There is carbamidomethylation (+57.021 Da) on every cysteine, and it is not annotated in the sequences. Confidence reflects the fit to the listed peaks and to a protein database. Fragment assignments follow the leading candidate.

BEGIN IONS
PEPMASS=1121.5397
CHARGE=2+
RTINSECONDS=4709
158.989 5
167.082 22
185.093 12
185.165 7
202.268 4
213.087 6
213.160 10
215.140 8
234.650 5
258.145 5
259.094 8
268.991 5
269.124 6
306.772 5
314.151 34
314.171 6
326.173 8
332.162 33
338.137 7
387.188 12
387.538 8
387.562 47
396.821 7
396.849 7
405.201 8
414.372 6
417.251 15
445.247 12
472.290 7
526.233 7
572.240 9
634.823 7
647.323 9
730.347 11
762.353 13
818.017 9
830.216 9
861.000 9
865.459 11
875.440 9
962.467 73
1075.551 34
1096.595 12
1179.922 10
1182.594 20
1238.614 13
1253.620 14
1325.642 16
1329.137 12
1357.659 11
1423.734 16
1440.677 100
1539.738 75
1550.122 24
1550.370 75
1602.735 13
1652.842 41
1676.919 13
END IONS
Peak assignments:
internal PS-H2O 167.082
internal PS 185.093
internal LV-CO 185.165
internal LV 213.160
y2-H2O 258.145
b2 259.094
internal PSF-H2O 314.151
internal PSF 332.162
b3-H2O 338.137
y3-H2O 387.188
y3 405.201
internal PSFL 445.247
b5-H2O 572.240
y5 647.323
y6 762.353
y7 875.440
y8 962.467
y9 1075.551
y10 1238.614
y11 1325.642
y12 1440.677
y13 1539.738
y14 1652.842
Sequence: EEPSFLVDSYISLDELEEK (prob. 0.99)
PTMs: none
Calculated monoisotopic mass: 2241.0576 Da
Explained intensity: 56%
Backbone bonds with an ion: 12 of 18
From protein: DNA polymerase III subunit alpha (dnaE, A0A0B7GS92)

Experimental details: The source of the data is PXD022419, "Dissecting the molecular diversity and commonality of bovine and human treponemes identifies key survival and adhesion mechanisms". Experimental condition: organism: Treponema phagedenis; material: cell pellet. Cleavage enzyme: trypsin. Acquisition was done on Q Exactive.